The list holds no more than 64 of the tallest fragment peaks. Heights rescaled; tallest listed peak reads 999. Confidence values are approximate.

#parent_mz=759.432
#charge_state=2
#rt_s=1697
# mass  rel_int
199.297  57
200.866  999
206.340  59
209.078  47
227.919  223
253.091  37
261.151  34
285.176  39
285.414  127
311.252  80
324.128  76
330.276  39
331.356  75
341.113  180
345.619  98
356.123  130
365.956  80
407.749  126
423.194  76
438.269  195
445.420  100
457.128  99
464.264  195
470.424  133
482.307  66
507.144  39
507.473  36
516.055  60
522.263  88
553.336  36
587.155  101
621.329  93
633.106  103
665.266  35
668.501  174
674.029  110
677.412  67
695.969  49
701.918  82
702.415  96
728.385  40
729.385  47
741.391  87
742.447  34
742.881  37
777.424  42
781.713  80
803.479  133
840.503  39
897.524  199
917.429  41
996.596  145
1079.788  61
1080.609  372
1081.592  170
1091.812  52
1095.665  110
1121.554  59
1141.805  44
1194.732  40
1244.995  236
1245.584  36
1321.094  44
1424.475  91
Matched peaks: 438.269 is y4+ | 840.503 is y7+ +VFR | 897.524 is y8+ +G | 996.596 is y9+ +V | 1095.665 is y10+ +V | 1194.732 is y11+ +V | 701.918 is y13++ +HA | 253.091 is b2+ +DH | 324.128 is b3+ +A | 423.194 is b4+ +V | 522.263 is b5+ +V | 621.329 is b6+ +V | 777.424 is b8+ +GV | 702.415 is y13++ 13C
Match: DHAVVVGVFRPPPK
Match confidence: 0.99
PTMs: none
Molecular formula: C71H112N20O17
Calculated monoisotopic mass: 1516.8514 Da
Explained intensity: 19%
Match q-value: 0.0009
Source protein: rRNA 2'-O-methyltransferase fibrillarin (101742289, A0A8R2AJ05)
Protein's organism: Bombyx mori
Residues the ladder does not order: F9-R10, P11-K14

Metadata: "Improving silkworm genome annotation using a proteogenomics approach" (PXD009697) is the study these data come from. The material is from Bombyx mori. The enzyme used for digestion was trypsin. Which instrument? LTQ Orbitrap.